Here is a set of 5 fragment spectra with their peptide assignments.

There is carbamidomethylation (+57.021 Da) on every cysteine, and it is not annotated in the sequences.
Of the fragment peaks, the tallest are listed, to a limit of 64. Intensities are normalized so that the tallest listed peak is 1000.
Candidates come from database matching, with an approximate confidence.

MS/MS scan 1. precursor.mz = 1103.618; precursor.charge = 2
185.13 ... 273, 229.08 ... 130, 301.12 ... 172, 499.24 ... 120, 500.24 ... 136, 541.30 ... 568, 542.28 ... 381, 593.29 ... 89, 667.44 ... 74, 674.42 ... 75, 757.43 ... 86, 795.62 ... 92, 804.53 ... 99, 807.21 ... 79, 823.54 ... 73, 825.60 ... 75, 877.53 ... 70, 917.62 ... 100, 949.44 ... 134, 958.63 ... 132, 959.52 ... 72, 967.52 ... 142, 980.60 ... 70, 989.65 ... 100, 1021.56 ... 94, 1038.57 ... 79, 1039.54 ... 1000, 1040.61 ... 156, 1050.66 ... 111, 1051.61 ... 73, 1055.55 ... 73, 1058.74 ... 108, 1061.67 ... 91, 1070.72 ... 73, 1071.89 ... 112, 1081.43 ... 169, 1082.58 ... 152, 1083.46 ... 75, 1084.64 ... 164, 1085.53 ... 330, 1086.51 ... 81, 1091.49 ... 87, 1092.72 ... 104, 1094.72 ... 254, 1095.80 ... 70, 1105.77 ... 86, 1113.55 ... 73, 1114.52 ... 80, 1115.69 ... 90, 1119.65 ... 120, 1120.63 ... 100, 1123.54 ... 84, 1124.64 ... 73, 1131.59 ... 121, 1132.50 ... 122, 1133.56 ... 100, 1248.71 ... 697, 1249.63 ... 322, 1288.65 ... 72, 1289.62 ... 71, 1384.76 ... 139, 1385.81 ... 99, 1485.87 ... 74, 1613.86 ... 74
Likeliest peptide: VELK[+8.0142]DQTK[+8.0142]PTPLILDEQGR[+10.0083]
Estimated probability: 99%
PTMs: a heavy SILAC label on K4, a heavy SILAC label on K8 and a heavy SILAC label on R19
Calculated mass: 2205.2215 Da
Taxon: Homo sapiens
Explained peaks:
185.13 ... 273 "y1+", 229.08 ... 130 "b2+", 301.12 ... 172 "unknown", 499.24 ... 120 "y4+", 500.24 ... 136 "unknown", 541.30 ... 568 "unknown", 542.28 ... 381 "unknown", 593.29 ... 89 "b5+", 667.44 ... 74 "unknown", 674.42 ... 75 "unknown", 757.43 ... 86 "unknown", 795.62 ... 92 "unknown", 804.53 ... 99 "b7-H2O+", 807.21 ... 79 "unknown", 823.54 ... 73 "y7-NH3+", 825.60 ... 75 "unknown", 877.53 ... 70 "unknown", 917.62 ... 100 "unknown", 949.44 ... 134 "unknown", 958.63 ... 132 "b8+", 959.52 ... 72 "b8+ 13C", 967.52 ... 142 "unknown", 980.60 ... 70 "y17-H2O++", 989.65 ... 100 "y17++", 1021.56 ... 94 "unknown", 1038.57 ... 79 "b9-NH3+", 1039.54 ... 1000 "unknown", 1040.61 ... 156 "unknown", 1050.66 ... 111 "y9+", 1051.61 ... 73 "y9+ 13C", 1055.55 ... 73 "b9+", 1058.74 ... 108 "unknown", 1061.67 ... 91 "unknown", 1070.72 ... 73 "unknown", 1071.89 ... 112 "unknown", 1081.43 ... 169 "unknown", 1082.58 ... 152 "unknown", 1083.46 ... 75 "unknown", 1084.64 ... 164 "unknown", 1085.53 ... 330 "unknown", 1086.51 ... 81 "unknown", 1091.49 ... 87 "unknown", 1092.72 ... 104 "unknown", 1094.72 ... 254 "precursor-H2O++", 1095.80 ... 70 "unknown", 1105.77 ... 86 "unknown", 1113.55 ... 73 "unknown", 1114.52 ... 80 "unknown", 1115.69 ... 90 "unknown", 1119.65 ... 120 "unknown", 1120.63 ... 100 "unknown", 1123.54 ... 84 "unknown", 1124.64 ... 73 "unknown", 1131.59 ... 121 "unknown", 1132.50 ... 122 "unknown", 1133.56 ... 100 "unknown", 1248.71 ... 697 "y11+", 1249.63 ... 322 "y11+ 13C", 1288.65 ... 72 "unknown", 1289.62 ... 71 "unknown", 1384.76 ... 139 "y12+", 1385.81 ... 99 "y12+ 13C", 1485.87 ... 74 "y13+", 1613.86 ... 74 "y14+"

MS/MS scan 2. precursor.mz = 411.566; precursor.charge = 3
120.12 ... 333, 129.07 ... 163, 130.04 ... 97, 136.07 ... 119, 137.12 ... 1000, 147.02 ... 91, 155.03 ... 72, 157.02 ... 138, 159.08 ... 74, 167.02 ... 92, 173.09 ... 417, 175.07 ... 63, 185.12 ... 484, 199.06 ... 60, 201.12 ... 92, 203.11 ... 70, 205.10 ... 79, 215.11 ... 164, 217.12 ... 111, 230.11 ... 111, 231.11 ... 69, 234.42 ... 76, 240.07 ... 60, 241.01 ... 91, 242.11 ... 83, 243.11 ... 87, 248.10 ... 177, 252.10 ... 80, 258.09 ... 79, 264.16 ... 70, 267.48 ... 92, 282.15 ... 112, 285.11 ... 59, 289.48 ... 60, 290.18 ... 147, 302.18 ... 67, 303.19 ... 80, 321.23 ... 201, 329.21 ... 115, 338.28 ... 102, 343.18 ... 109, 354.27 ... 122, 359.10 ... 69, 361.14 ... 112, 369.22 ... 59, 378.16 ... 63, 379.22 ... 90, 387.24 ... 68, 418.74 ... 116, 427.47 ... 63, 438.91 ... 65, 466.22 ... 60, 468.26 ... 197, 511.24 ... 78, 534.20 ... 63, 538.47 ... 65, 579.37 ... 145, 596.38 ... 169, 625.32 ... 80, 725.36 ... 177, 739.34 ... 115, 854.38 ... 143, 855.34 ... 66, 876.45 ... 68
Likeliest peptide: EK[+8.0142]LEEQFK[+8.0142]R[+10.0083]
Estimated probability: 99%
PTMs: a heavy SILAC label on K2, a heavy SILAC label on K8 and a heavy SILAC label on R9
Calculated mass: 1231.6771 Da
Taxon: Homo sapiens
Explained peaks:
120.12 ... 333 "Imm-F", 129.07 ... 163 "unknown", 130.04 ... 97 "unknown", 136.07 ... 119 "unknown", 137.12 ... 1000 "unknown", 147.02 ... 91 "unknown", 155.03 ... 72 "unknown", 157.02 ... 138 "unknown", 159.08 ... 74 "unknown", 167.02 ... 92 "unknown", 173.09 ... 417 "unknown", 175.07 ... 63 "unknown", 185.12 ... 484 "y1+", 199.06 ... 60 "unknown", 201.12 ... 92 "unknown", 203.11 ... 70 "unknown", 205.10 ... 79 "unknown", 215.11 ... 164 "unknown", 217.12 ... 111 "unknown", 230.11 ... 111 "unknown", 231.11 ... 69 "unknown", 234.42 ... 76 "unknown", 240.07 ... 60 "unknown", 241.01 ... 91 "unknown", 242.11 ... 83 "unknown", 243.11 ... 87 "unknown", 248.10 ... 177 "b2-H2O+", 252.10 ... 80 "unknown", 258.09 ... 79 "unknown", 264.16 ... 70 "unknown", 267.48 ... 92 "unknown", 282.15 ... 112 "unknown", 285.11 ... 59 "unknown", 289.48 ... 60 "unknown", 290.18 ... 147 "unknown", 302.18 ... 67 "unknown", 303.19 ... 80 "y2-H2O+", 321.23 ... 201 "y2+", 329.21 ... 115 "unknown", 338.28 ... 102 "unknown", 343.18 ... 109 "unknown", 354.27 ... 122 "y5-H2O++", 359.10 ... 69 "unknown", 361.14 ... 112 "b3-H2O+", 369.22 ... 59 "unknown", 378.16 ... 63 "unknown", 379.22 ... 90 "b3+", 387.24 ... 68 "unknown", 418.74 ... 116 "y6-H2O++", 427.47 ... 63 "unknown", 438.91 ... 65 "unknown", 466.22 ... 60 "unknown", 468.26 ... 197 "y3+", 511.24 ... 78 "unknown", 534.20 ... 63 "unknown", 538.47 ... 65 "unknown", 579.37 ... 145 "unknown", 596.38 ... 169 "y4+", 625.32 ... 80 "unknown", 725.36 ... 177 "y5+", 739.34 ... 115 "unknown", 854.38 ... 143 "y6+", 855.34 ... 66 "y6+ 13C", 876.45 ... 68 "unknown"

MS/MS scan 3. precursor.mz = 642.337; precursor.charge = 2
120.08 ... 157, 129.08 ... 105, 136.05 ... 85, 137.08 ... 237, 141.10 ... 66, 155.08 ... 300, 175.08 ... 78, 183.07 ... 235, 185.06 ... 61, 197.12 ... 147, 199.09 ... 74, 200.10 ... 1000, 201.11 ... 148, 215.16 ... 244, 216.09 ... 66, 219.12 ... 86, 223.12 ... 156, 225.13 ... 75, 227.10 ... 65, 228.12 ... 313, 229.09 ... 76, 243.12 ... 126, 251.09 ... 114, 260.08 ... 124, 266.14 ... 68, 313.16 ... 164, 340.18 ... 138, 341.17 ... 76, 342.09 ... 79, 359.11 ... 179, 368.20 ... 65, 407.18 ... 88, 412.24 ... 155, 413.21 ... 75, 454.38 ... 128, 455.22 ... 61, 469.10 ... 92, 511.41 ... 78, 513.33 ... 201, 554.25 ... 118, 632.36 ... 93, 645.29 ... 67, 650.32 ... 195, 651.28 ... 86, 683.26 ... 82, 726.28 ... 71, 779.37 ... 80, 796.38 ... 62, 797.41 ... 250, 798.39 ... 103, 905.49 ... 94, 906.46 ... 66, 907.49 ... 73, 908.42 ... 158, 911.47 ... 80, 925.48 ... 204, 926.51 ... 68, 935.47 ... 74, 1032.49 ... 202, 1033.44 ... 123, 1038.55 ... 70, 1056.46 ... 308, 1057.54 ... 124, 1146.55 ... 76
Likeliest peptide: NLMQFHTVGTK[+8.0142]
Estimated probability: 99%
PTMs: a heavy SILAC label on K11
Calculated mass: 1282.6583 Da
Taxon: Homo sapiens
Explained peaks:
120.08 ... 157 "Imm-F", 129.08 ... 105 "unknown", 136.05 ... 85 "unknown", 137.08 ... 237 "y1-H2O+", 141.10 ... 66 "unknown", 155.08 ... 300 "y1+", 175.08 ... 78 "unknown", 183.07 ... 235 "unknown", 185.06 ... 61 "unknown", 197.12 ... 147 "unknown", 199.09 ... 74 "unknown", 200.10 ... 1000 "a2+", 201.11 ... 148 "unknown", 215.16 ... 244 "unknown", 216.09 ... 66 "unknown", 219.12 ... 86 "unknown", 223.12 ... 156 "unknown", 225.13 ... 75 "unknown", 227.10 ... 65 "unknown", 228.12 ... 313 "b2+", 229.09 ... 76 "unknown", 243.12 ... 126 "unknown", 251.09 ... 114 "unknown", 260.08 ... 124 "unknown", 266.14 ... 68 "unknown", 313.16 ... 164 "y3+", 340.18 ... 138 "unknown", 341.17 ... 76 "unknown", 342.09 ... 79 "b3-NH3+", 359.11 ... 179 "b3+", 368.20 ... 65 "unknown", 407.18 ... 88 "unknown", 412.24 ... 155 "y4+", 413.21 ... 75 "unknown", 454.38 ... 128 "y8-H2O++", 455.22 ... 61 "unknown", 469.10 ... 92 "unknown", 511.41 ... 78 "unknown", 513.33 ... 201 "y5+", 554.25 ... 118 "unknown", 632.36 ... 93 "y6-H2O+", 645.29 ... 67 "unknown", 650.32 ... 195 "y6+", 651.28 ... 86 "y6+ 13C", 683.26 ... 82 "unknown", 726.28 ... 71 "unknown", 779.37 ... 80 "y7-H2O+", 796.38 ... 62 "unknown", 797.41 ... 250 "y7+", 798.39 ... 103 "y7+ 13C", 905.49 ... 94 "unknown", 906.46 ... 66 "unknown", 907.49 ... 73 "y8-H2O+", 908.42 ... 158 "y8-NH3+", 911.47 ... 80 "unknown", 925.48 ... 204 "y8+", 926.51 ... 68 "y8+ 13C", 935.47 ... 74 "unknown", 1032.49 ... 202 "unknown", 1033.44 ... 123 "unknown", 1038.55 ... 70 "y9-H2O+", 1056.46 ... 308 "y9+", 1057.54 ... 124 "y9+ 13C", 1146.55 ... 76 "unknown"

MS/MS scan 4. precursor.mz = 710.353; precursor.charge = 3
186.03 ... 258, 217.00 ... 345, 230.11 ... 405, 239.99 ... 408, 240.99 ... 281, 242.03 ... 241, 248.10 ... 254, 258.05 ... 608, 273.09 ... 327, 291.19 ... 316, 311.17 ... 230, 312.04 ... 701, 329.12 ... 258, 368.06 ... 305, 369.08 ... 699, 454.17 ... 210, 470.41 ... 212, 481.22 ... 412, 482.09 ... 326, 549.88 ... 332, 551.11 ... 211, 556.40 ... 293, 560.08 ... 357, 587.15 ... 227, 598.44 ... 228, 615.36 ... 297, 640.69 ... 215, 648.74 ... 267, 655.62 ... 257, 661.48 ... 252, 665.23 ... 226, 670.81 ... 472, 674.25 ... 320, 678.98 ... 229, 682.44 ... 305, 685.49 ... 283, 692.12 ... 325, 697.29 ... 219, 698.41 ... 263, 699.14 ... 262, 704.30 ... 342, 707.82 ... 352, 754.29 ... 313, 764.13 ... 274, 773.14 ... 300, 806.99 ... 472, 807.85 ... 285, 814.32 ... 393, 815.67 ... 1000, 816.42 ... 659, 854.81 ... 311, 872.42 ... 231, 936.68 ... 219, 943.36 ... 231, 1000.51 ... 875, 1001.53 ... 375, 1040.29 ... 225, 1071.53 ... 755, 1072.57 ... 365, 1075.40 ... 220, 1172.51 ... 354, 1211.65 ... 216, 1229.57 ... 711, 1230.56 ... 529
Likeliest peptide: QEAGISEGQGTAGEEEEK[+8.0142]K[+8.0142]K[+8.0142]
Estimated probability: 99%
PTMs: a heavy SILAC label on K18, a heavy SILAC label on K19 and a heavy SILAC label on K20
Calculated mass: 2128.0346 Da
Taxon: Homo sapiens
Explained peaks:
186.03 ... 258 "unknown", 217.00 ... 345 "unknown", 230.11 ... 405 "a2+", 239.99 ... 408 "b2-H2O+", 240.99 ... 281 "unknown", 242.03 ... 241 "unknown", 248.10 ... 254 "unknown", 258.05 ... 608 "b2+", 273.09 ... 327 "unknown", 291.19 ... 316 "y2+", 311.17 ... 230 "b3-H2O+", 312.04 ... 701 "b3-NH3+", 329.12 ... 258 "b3+", 368.06 ... 305 "b4-H2O+", 369.08 ... 699 "b4-NH3+", 454.17 ... 210 "unknown", 470.41 ... 212 "b10-H2O++", 481.22 ... 412 "b5-H2O+", 482.09 ... 326 "unknown", 549.88 ... 332 "unknown", 551.11 ... 211 "unknown", 556.40 ... 293 "y4+", 560.08 ... 357 "unknown", 587.15 ... 227 "y10++", 598.44 ... 228 "unknown", 615.36 ... 297 "y11++", 640.69 ... 215 "unknown", 648.74 ... 267 "unknown", 655.62 ... 257 "unknown", 661.48 ... 252 "unknown", 665.23 ... 226 "unknown", 670.81 ... 472 "unknown", 674.25 ... 320 "unknown", 678.98 ... 229 "unknown", 682.44 ... 305 "unknown", 685.49 ... 283 "y5+", 692.12 ... 325 "unknown", 697.29 ... 219 "b7-H2O+", 698.41 ... 263 "unknown", 699.14 ... 262 "unknown", 704.30 ... 342 "precursor-H2O+++", 707.82 ... 352 "y13++", 754.29 ... 313 "b8-H2O+", 764.13 ... 274 "unknown", 773.14 ... 300 "unknown", 806.99 ... 472 "unknown", 807.85 ... 285 "unknown", 814.32 ... 393 "y6+", 815.67 ... 1000 "y15++", 816.42 ... 659 "unknown", 854.81 ... 311 "unknown", 872.42 ... 231 "y16++", 936.68 ... 219 "y18++", 943.36 ... 231 "y7+", 1000.51 ... 875 "y8+", 1001.53 ... 375 "y8+ 13C", 1040.29 ... 225 "unknown", 1071.53 ... 755 "y9+", 1072.57 ... 365 "y9+ 13C", 1075.40 ... 220 "unknown", 1172.51 ... 354 "y10+", 1211.65 ... 216 "unknown", 1229.57 ... 711 "y11+", 1230.56 ... 529 "y11+ 13C"

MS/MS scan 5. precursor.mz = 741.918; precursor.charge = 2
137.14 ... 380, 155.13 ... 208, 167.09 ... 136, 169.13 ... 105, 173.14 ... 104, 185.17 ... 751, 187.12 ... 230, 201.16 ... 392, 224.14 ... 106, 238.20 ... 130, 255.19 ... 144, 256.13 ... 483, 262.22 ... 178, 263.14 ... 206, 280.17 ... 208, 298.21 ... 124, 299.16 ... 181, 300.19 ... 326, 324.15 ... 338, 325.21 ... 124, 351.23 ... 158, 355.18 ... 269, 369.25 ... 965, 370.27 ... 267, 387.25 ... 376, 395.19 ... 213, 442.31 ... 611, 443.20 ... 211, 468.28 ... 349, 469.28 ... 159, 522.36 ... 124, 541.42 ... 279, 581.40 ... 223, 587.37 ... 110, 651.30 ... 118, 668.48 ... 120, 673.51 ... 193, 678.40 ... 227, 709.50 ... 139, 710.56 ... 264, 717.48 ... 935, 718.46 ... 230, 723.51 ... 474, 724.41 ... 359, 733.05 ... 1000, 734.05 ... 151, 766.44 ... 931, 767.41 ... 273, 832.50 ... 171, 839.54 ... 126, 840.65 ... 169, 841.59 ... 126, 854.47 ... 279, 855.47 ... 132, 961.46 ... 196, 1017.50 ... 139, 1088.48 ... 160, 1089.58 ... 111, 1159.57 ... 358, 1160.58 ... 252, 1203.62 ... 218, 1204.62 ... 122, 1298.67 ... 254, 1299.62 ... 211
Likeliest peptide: LR[+10.0083]LEEDK[+8.0142]PAVER[+10.0083]
Estimated probability: 99%
PTMs: a heavy SILAC label on R2, a heavy SILAC label on K7 and a heavy SILAC label on R12
Calculated mass: 1481.8196 Da
Taxon: Homo sapiens
Explained peaks:
137.14 ... 380 "unknown", 155.13 ... 208 "unknown", 167.09 ... 136 "y1-H2O+", 169.13 ... 105 "unknown", 173.14 ... 104 "unknown", 185.17 ... 751 "y1+", 187.12 ... 230 "unknown", 201.16 ... 392 "unknown", 224.14 ... 106 "unknown", 238.20 ... 130 "unknown", 255.19 ... 144 "unknown", 256.13 ... 483 "unknown", 262.22 ... 178 "b2-H2O+", 263.14 ... 206 "b2-NH3+", 280.17 ... 208 "b2+", 298.21 ... 124 "unknown", 299.16 ... 181 "unknown", 300.19 ... 326 "unknown", 324.15 ... 338 "unknown", 325.21 ... 124 "unknown", 351.23 ... 158 "unknown", 355.18 ... 269 "unknown", 369.25 ... 965 "unknown", 370.27 ... 267 "unknown", 387.25 ... 376 "unknown", 395.19 ... 213 "y3-H2O+", 442.31 ... 611 "unknown", 443.20 ... 211 "unknown", 468.28 ... 349 "unknown", 469.28 ... 159 "unknown", 522.36 ... 124 "b4+", 541.42 ... 279 "unknown", 581.40 ... 223 "y5+", 587.37 ... 110 "unknown", 651.30 ... 118 "b5+", 668.48 ... 120 "unknown", 673.51 ... 193 "unknown", 678.40 ... 227 "unknown", 709.50 ... 139 "unknown", 710.56 ... 264 "unknown", 717.48 ... 935 "y6+", 718.46 ... 230 "y6+ 13C", 723.51 ... 474 "unknown", 724.41 ... 359 "unknown", 733.05 ... 1000 "precursor-H2O++", 734.05 ... 151 "unknown", 766.44 ... 931 "b6+", 767.41 ... 273 "b6+ 13C", 832.50 ... 171 "y7+", 839.54 ... 126 "unknown", 840.65 ... 169 "unknown", 841.59 ... 126 "unknown", 854.47 ... 279 "unknown", 855.47 ... 132 "unknown", 961.46 ... 196 "y8+", 1017.50 ... 139 "unknown", 1088.48 ... 160 "unknown", 1089.58 ... 111 "unknown", 1159.57 ... 358 "unknown", 1160.58 ... 252 "unknown", 1203.62 ... 218 "y10+", 1204.62 ... 122 "y10+ 13C", 1298.67 ... 254 "b11+", 1299.62 ... 211 "b11+ 13C"

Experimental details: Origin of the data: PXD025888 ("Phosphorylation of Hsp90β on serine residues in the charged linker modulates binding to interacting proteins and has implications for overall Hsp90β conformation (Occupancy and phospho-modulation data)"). Species: Homo sapiens. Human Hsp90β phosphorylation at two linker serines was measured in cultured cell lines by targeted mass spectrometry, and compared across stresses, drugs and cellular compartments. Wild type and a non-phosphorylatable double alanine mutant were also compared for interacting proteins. Spectra from Orbitrap Fusion. Fragment tolerance: 0.5 m/z.